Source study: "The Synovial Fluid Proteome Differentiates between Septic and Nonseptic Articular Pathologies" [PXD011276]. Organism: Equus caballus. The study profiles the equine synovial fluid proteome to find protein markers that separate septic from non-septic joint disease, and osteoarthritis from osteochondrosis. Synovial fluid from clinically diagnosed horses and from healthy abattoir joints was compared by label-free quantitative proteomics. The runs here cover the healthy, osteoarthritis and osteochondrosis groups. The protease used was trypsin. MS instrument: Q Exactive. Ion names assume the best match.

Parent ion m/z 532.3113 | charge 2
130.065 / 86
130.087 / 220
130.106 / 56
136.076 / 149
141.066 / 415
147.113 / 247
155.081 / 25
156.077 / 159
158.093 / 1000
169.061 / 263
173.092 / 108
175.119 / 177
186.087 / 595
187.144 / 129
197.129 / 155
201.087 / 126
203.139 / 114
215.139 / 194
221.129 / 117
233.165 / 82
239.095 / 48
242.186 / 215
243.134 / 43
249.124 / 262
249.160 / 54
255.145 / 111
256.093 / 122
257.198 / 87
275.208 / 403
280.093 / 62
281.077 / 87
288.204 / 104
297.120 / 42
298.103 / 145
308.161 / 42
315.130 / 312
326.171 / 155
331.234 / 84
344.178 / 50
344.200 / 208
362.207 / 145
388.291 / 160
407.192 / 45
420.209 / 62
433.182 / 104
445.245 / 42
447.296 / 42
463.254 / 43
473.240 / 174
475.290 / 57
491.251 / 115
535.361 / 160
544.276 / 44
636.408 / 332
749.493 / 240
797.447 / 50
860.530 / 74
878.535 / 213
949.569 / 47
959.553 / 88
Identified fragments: y1 +K = 147.113; y2 +K = 275.208; y3 +I = 388.291; y4 +F = 535.361; y5 +T = 636.408; y6 +I = 749.493; y7 +E = 878.535; y8 +A = 949.569; y8++ = 475.290; b2 +NA = 186.087; b3 +E = 315.130; y1-NH3 = 130.087; y2-H2O = 257.198; y7-H2O = 860.530; b2-NH3 = 169.061; b3-H2O = 297.120; b3-NH3 = 298.103; a2 = 158.093; int(AE-CO) = 173.092; int(IT-CO) = 187.144; int(IT-H2O) = 197.129; int(AE) = 201.087; int(IT) = 215.139; int(TF-CO) = 221.129; int(IK) = 242.186; int(EI) = 243.134; int(TF) = 249.124; int(ITF-H2O) = 344.200; int(ITF) = 362.207; int(EITF) = 491.251
Best hit: NAEITFIKK [0.99]
Mods: none
Calculated mass: 1062.6073 Da
Explained intensity: 69%
Cleavages seen: 8 of 8
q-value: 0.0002
Protein: Complement C5 (C5, A0A9L0RMF3)
Location: 1595-1603
Order not fixed by the main ion series: none